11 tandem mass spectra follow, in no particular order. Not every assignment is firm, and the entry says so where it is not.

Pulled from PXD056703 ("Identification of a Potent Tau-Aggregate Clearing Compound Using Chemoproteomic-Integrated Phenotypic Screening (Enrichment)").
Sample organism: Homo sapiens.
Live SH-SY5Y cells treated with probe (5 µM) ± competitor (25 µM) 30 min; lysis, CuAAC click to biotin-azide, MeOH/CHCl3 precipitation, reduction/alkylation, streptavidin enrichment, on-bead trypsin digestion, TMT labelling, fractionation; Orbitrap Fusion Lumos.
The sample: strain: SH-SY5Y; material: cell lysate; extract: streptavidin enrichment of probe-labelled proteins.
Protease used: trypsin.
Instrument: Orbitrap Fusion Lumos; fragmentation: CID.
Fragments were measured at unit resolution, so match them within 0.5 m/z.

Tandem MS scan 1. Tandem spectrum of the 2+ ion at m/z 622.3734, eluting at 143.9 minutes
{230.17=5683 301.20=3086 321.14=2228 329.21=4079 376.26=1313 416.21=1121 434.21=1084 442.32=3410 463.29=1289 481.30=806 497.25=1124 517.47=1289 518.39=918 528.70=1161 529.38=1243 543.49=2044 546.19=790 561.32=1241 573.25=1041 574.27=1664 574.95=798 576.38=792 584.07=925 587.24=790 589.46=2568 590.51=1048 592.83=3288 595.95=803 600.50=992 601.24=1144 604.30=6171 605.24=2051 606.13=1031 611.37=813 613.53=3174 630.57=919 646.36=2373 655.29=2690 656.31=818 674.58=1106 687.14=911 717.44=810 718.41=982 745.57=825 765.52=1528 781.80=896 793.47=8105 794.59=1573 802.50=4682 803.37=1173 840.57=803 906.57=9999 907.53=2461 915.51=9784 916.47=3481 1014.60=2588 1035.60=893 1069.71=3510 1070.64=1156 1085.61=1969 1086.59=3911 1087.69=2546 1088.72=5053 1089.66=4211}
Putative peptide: [TMT6plex]-VLFGFLYR
How sure: 0.99
Runners-up: nothing close
Mass error: -0.4 ppm | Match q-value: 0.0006
Annotated peaks:
y5: 655.29
y6: 802.50
y7: 915.51
b1: 329.21
b2: 442.32
b3: 589.46
b4: 646.36
b5: 793.47
b6: 906.57
b7: 1069.71
y2-NH3: 321.14
y3-NH3: 434.21
a1: 301.20
a3: 561.32
a5: 765.52
parent-H2O^2: 613.53
b3 13C: 590.51
y5 13C: 656.31
b5 13C: 794.59
y6 13C: 803.37
b6 13C: 907.53
y7 13C: 916.47
b7 13C: 1070.64

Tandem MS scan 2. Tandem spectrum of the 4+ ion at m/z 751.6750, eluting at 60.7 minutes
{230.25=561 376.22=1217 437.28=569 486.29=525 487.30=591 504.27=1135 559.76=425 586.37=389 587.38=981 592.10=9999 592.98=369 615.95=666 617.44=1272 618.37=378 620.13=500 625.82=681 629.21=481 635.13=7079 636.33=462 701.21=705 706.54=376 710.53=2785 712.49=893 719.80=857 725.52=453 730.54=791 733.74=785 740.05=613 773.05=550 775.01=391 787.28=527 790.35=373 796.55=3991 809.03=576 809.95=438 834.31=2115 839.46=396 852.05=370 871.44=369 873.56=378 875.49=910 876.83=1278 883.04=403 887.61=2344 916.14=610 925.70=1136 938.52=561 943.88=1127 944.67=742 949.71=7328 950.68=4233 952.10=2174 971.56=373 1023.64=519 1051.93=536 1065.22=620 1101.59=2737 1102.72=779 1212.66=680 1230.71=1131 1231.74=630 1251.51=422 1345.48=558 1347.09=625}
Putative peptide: [TMT6plex]-GK[TMT6plex]GSLGSQGAK[TMT6plex]DEPEEELQK[TMT6plex]
How sure: 0.99
Runners-up: nothing close
Mass error: +0.4 ppm | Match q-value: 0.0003
Annotated peaks:
y1: 376.22
y2: 504.27
y3: 617.44
y5: 875.49
y7: 1101.59
y10^2: 852.05
y12^2: 916.14
y14^2: 1023.64
b8^2: 587.38
b13^2: 952.10
b13^3: 635.13
b15^2: 1065.22
b15^3: 710.53
b17^3: 796.55
b18^3: 834.31
b19^3: 876.83
y2-H2O: 486.29
y2-NH3: 487.30
a5: 873.56
y11^3 or b12^3: 592.10
y11^2 or b12^2: 887.61
b9 or y8: 1230.71
y3 13C: 618.37
y7 13C: 1102.72

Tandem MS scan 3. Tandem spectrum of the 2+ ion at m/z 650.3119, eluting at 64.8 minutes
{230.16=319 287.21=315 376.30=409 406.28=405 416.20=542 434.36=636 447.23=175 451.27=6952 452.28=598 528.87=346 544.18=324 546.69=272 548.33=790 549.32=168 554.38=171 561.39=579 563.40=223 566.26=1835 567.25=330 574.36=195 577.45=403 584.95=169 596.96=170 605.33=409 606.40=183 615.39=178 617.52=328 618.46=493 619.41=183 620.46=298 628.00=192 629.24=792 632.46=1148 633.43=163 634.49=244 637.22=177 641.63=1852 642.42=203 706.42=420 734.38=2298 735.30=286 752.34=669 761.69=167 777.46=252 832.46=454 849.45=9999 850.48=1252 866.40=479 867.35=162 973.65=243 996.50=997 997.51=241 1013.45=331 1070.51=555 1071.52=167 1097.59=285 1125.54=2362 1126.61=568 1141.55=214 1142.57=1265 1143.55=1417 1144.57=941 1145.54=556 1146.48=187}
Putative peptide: [TMT6plex]-GFNGEDFER
How sure: 0.99
Runners-up: nothing close
Mass error: -0.1 ppm | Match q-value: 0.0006
Annotated peaks:
y3: 451.27
y4: 566.26
y6: 752.34
y7: 866.40
y8: 1013.45
b2: 434.36
b4: 605.33
b5: 734.38
b6: 849.45
b7: 996.50
b8: 1125.54
b2-H2O: 416.20
b6-NH3: 832.46
a2: 406.28
a4: 577.45
a5: 706.42
a8: 1097.59
parent-H2O^2: 641.63
y3 13C: 452.28
y4 13C: 567.25
b4 13C: 606.40
b6 13C: 850.48
y7 13C: 867.35
b7 13C: 997.51
b8 13C: 1126.61

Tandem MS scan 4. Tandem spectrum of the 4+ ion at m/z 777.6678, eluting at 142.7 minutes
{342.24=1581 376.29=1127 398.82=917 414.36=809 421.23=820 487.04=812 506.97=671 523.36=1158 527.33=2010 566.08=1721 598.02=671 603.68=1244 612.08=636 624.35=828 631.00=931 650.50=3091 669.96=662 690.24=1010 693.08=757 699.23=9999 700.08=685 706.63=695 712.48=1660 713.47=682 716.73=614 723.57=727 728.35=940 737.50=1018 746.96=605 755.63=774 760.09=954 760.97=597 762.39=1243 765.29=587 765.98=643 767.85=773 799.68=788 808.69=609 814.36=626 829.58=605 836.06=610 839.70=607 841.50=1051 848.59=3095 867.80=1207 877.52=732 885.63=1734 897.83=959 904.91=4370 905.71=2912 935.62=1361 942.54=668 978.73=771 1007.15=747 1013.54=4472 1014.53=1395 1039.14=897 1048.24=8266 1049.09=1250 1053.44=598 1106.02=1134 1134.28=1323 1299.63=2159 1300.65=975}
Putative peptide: [TMT6plex]-ALIGQEGDPDLK[TMT6plex]LPDFSYC[Carbamidomethyl]ILER
How sure: 0.90
Runners-up: nothing close
Mass error: +0.2 ppm | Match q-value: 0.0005
Annotated peaks:
y5: 690.24
y10: 1299.63
y10^2: 650.50
y12^2: 885.63
y15^2: 1048.24
y15^3: 699.23
y16^2: 1106.02
y16^3: 737.50
y17^2: 1134.28
b2: 414.36
b3: 527.33
b5: 712.48
b6: 841.50
b6^2: 421.23
b8: 1013.54
b11^2: 669.96
b12^2: 848.59
b13^2: 904.91
y15-H2O^2: 1039.14
b5 13C: 713.47
b8 13C: 1014.53
y10 13C: 1300.65

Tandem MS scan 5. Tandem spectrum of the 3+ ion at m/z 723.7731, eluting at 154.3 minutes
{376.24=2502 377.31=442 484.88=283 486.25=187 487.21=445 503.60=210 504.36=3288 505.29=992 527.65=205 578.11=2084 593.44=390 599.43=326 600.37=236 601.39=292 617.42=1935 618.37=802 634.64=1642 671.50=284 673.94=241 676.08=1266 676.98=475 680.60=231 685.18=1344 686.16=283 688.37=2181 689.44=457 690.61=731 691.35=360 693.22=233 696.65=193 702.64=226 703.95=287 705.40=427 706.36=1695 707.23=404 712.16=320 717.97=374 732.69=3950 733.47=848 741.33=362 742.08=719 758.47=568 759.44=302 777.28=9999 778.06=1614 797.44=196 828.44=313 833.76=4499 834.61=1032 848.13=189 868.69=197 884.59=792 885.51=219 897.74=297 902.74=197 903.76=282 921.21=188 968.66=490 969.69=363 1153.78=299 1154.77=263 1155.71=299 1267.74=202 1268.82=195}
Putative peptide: [TMT6plex]-VETAQPLWITLALQK[TMT6plex]
How sure: 0.99
Runners-up: nothing close
Mass error: -0.0 ppm | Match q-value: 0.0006
Annotated peaks:
y1: 376.24
y2: 504.36
y3: 617.42
y4: 688.37
y8^2: 601.39
y10^2: 706.36
b5: 758.47
b7: 968.66
b7^2: 484.88
b8^2: 578.11
b9: 1267.74
b9^2: 634.64
b10^2: 685.18
b12^2: 777.28
b13^2: 833.76
y3-H2O: 599.43
y4-NH3: 671.50
y6-H2O: 884.59
b10-H2O^2: 676.08
b11-H2O^2: 732.69
y1 13C: 377.31
y2 13C: 505.29
y3 13C: 618.37
y4 13C: 689.44
b5 13C: 759.44
y6-H2O 13C: 885.51
b7 13C: 969.69
b9 13C: 1268.82

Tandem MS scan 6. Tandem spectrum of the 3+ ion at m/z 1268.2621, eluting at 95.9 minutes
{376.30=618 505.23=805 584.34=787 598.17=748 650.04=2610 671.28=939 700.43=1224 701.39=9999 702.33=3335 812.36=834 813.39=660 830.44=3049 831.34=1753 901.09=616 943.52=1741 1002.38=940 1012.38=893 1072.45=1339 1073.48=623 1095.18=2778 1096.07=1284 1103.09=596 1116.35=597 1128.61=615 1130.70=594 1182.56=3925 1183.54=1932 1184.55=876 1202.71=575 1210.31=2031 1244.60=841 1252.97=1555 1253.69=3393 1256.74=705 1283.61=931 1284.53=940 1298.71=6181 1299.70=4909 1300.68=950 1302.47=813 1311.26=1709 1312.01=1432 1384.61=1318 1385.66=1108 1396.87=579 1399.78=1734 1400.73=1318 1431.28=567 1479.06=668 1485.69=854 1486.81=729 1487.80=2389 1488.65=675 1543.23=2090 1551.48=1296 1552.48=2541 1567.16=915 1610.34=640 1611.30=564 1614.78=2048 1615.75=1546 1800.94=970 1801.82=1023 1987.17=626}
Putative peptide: [TMT6plex]-GPAESPDEGITTTEGEGEC[Carbamidomethyl]EQTPEELEPVEK[TMT6plex]
How sure: 0.99
Runners-up: nothing close
Mass error: -0.6 ppm | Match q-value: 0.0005
Annotated peaks:
y1: 376.30
y2: 505.23
y4: 701.39
y5: 830.44
y6: 943.52
y7: 1072.45
y9: 1298.71
y9^2: 650.04
y10: 1399.78
y10^2: 700.43
y15^2: 1002.38
y17^2: 1095.18
y19^2: 1210.31
y21^2: 1311.26
y26^2: 1567.16
y27^2: 1610.34
b4: 584.34
b5: 671.28
b8: 1012.38
b10: 1182.56
b11: 1283.61
b12: 1384.61
b13: 1485.69
b14: 1614.78
b16: 1800.94
b16^2: 901.09
b21^2: 1202.71
b22^2: 1252.97
b27^2: 1551.48
y5-H2O: 812.36
y4 13C: 702.33
y5 13C: 831.34
y7 13C: 1073.48
b10 13C: 1183.54
b11 13C: 1284.53
y9 13C: 1299.70
b12 13C: 1385.66
y10 13C: 1400.73
b13 13C: 1486.81
b14 13C: 1615.75
b16 13C: 1801.82

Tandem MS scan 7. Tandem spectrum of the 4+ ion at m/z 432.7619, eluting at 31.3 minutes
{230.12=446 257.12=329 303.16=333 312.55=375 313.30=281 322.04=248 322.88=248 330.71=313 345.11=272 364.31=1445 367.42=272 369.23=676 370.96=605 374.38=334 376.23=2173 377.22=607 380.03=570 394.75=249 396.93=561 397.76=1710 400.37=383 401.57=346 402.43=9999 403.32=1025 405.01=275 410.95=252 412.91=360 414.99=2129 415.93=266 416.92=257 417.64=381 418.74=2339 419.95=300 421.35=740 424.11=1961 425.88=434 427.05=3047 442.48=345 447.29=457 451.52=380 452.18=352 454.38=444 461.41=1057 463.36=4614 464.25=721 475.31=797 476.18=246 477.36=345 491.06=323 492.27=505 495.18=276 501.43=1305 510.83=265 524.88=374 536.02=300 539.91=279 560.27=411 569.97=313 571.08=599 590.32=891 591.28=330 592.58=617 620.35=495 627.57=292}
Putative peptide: [TMT6plex]-TK[TMT6plex]DPTHDVK[TMT6plex]
How sure: 0.99
Runners-up: nothing close
Mass error: -0.1 ppm | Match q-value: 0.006
Annotated peaks:
y1: 376.23
y2: 475.31
y3: 590.32
y4^2: 364.31
y5^2: 414.99
y6^2: 463.36
b3^2: 402.43
b5^2: 501.43
b7^3: 418.74
y1 13C: 377.22
y2 13C: 476.18
y3 13C: 591.28

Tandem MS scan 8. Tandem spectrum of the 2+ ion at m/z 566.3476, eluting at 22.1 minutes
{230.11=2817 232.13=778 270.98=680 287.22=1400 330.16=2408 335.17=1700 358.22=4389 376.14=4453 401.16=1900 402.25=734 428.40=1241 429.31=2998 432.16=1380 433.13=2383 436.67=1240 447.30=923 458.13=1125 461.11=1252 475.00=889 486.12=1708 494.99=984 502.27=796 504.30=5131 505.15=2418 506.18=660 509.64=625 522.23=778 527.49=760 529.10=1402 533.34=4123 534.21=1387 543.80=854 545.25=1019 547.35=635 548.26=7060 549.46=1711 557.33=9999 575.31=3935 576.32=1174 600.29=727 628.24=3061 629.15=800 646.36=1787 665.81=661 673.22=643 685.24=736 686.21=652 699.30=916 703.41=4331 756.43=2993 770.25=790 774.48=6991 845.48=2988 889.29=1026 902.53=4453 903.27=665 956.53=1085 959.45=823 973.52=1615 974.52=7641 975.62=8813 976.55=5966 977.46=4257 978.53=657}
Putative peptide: [TMT6plex]-GAAGAAGAK[TMT6plex]
How sure: 0.99
Runners-up: nothing close
Mass error: -0.6 ppm | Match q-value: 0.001
Annotated peaks:
y1: 376.14
y2: 447.30
y3: 504.30
y4: 575.31
y5: 646.36
y6: 703.41
y7: 774.48
y8: 845.48
b1: 287.22
b2: 358.22
b4: 486.12
b6: 628.24
b7: 685.24
b8: 756.43
a2: 330.16
a3: 401.16
a6: 600.29
b3 or y2-H2O: 429.31
y4 13C: 576.32
b6 13C: 629.15

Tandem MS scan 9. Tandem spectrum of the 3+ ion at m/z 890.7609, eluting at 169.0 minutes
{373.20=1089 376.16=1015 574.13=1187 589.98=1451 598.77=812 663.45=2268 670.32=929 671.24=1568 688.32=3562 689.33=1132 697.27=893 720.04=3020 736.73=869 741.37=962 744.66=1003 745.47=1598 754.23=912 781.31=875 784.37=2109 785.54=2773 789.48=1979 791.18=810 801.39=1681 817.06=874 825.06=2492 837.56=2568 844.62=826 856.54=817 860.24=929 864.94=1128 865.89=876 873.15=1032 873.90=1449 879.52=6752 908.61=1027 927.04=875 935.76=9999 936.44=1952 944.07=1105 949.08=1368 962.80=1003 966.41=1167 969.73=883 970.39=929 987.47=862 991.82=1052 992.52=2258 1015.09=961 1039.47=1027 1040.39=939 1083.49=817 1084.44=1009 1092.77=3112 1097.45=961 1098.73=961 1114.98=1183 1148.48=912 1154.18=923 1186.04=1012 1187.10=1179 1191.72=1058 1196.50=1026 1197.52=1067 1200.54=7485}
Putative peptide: [TMT6plex]-EFYDPDTVELMNWINSNTPR
How sure: 0.99
Runners-up: nothing close
Mass error: -1.0 ppm | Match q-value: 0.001
Annotated peaks:
y3: 373.20
y5: 574.13
y6: 688.32
y7: 801.39
y8: 987.47
y16^2: 944.07
b4: 784.37
b7: 1097.45
b8: 1196.50
b10^2: 720.04
b11^2: 785.54
b13^2: 935.76
b16^2: 1092.77
b18^2: 1200.54
y6-H2O: 670.32
y6 13C: 689.33

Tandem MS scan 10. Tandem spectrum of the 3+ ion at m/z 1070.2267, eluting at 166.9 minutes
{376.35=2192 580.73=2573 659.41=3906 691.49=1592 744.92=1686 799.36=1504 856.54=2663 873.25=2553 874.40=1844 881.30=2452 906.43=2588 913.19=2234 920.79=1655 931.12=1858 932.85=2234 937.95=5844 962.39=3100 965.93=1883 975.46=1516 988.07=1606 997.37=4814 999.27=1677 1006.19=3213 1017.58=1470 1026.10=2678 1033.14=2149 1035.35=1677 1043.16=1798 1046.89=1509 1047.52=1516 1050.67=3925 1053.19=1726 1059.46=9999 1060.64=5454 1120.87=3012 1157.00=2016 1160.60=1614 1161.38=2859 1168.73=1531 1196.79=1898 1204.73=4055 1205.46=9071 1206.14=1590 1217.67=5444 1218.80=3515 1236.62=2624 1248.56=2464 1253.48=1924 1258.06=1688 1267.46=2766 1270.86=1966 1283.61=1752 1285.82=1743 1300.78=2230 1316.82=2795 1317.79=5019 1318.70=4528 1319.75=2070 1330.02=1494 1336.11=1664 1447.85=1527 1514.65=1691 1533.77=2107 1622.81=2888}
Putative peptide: [TMT6plex]-AQQLWYAIIESQTETGTPYM[Oxidation]LYK[TMT6plex]
How sure: 0.90
Runners-up: nothing close
Mass error: +0.5 ppm | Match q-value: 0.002
Annotated peaks:
y1: 376.35
y4: 799.36
y5: 962.39
y6: 1059.46
y7: 1160.60
y8: 1217.67
y9: 1318.70
y10: 1447.85
b5: 856.54
b9: 1316.82
b19^2: 1205.46
y9-H2O: 1300.78
y20-H2O^2: 1317.79
b19-H2O^2: 1196.79
y6 13C: 1060.64
y8 13C: 1218.80
y9 13C: 1319.75

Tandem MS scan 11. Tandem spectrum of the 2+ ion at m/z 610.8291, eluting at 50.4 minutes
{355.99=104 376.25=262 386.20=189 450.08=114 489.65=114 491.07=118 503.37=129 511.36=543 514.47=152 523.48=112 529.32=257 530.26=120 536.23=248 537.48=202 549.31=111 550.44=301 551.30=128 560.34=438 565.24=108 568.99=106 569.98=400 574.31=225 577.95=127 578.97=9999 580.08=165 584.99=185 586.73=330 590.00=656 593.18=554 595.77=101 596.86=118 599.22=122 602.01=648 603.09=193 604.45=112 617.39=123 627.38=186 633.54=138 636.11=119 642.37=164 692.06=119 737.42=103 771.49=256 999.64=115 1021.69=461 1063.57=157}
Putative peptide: [TMT6plex]-GLEIEM[Oxidation]QR
How sure: 0.65
Runners-up: nothing close
Annotated peaks:
y4: 578.97
b3: 529.32
b5: 771.49
b3-H2O: 511.36
parent-H2O^2: 602.01
b3 13C: 530.26
y4 13C: 580.08